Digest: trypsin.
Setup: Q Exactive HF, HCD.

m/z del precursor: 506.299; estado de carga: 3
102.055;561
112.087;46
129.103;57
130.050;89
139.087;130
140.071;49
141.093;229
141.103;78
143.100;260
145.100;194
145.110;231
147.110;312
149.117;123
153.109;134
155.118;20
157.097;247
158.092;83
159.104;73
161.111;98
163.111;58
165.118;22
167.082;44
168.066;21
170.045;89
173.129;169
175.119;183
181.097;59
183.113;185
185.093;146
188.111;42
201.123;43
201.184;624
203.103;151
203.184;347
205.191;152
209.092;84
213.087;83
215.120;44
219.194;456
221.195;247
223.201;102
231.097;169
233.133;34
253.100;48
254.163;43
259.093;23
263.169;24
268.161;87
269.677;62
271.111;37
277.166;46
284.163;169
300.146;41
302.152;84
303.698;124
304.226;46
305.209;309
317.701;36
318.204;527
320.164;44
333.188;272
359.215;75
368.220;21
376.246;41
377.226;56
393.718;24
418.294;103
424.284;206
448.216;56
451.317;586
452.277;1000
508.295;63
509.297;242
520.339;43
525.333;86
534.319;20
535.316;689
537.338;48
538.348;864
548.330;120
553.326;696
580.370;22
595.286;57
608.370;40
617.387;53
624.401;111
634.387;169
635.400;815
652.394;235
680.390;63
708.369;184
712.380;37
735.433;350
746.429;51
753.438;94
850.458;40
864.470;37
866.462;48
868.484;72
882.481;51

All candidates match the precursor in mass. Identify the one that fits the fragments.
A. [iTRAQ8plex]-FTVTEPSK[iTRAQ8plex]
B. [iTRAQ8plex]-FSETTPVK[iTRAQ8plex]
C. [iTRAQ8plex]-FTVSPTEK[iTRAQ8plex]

[iTRAQ8plex]-FTVTEPSK[iTRAQ8plex], listed as A. For the b and y ions, the match counts are 10 for A, 2 for B and 5 for C.

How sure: 0.99
Peak assignments:
* 452.277 = b1
* 538.348 = y2
* 635.400 = y3
* 553.326 = b2
* 535.316 = b2-H2O
* 451.317 = y1
* 102.055 = Imm-E
* 318.204 = y3^2
* 735.433 = b4-H2O
* 305.209 = tag ion
* 157.097 = int. PS-CO
* 652.394 = b3
* 424.284 = a1
* 183.113 = int. TV-H2O
* 231.097 = int. TE
* 173.129 = int. TV-CO
* 634.387 = b3-H2O
* 203.103 = int. TE-CO
* 185.093 = int. PS
* 624.401 = a3
* 753.438 = b4
* 525.333 = a2
* 213.087 = int. TE-H2O
* 269.677 = y2^2
* 617.387 = y3-H2O
* 882.481 = b5
* 746.429 = y4-H2O
* 167.082 = int. PS-H2O
* 201.123 = int. TV
* 520.339 = y2-H2O
* 864.470 = b5-H2O